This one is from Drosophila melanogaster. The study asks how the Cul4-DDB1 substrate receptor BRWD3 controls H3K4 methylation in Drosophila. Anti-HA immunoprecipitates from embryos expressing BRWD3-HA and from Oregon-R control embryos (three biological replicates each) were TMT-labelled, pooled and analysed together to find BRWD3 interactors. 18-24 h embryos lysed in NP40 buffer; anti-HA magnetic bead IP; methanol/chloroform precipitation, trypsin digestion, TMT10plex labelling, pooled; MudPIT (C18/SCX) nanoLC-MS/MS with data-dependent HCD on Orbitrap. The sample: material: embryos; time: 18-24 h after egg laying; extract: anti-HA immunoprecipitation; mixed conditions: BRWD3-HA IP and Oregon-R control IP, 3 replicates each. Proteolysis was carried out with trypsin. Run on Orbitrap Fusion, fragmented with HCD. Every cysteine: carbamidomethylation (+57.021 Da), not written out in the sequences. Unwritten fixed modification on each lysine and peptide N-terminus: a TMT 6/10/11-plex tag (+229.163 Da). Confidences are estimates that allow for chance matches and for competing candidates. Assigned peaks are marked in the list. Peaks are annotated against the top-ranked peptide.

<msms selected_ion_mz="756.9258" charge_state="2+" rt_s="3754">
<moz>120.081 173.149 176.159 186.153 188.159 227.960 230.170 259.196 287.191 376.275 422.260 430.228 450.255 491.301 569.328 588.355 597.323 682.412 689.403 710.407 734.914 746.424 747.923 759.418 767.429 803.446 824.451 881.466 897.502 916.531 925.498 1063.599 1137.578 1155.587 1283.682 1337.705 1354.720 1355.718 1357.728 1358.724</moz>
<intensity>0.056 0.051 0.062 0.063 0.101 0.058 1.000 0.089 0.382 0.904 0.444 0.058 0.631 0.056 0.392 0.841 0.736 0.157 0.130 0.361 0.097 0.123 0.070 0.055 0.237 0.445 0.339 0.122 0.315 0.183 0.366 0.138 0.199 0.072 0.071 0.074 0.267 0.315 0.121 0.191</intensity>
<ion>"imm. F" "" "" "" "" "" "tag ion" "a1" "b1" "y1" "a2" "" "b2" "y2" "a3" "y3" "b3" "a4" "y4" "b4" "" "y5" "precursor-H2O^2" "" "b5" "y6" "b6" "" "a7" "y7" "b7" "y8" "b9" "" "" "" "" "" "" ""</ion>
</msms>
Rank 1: GYFLGGTPDK (confident)
PTMs: only the fixed ones | Elemental formula: C65[13C]8H111N13[15N]2O19 | Theoretical neutral mass: 1511.8390 Da | Mass error: -1.3 ppm | Intensity explained: 83% | Bond coverage: 9 of 9 | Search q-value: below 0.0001 | Source protein: Protein singed (sn, Q24524) | Organism: Drosophila melanogaster | Order not shown by the fragments: none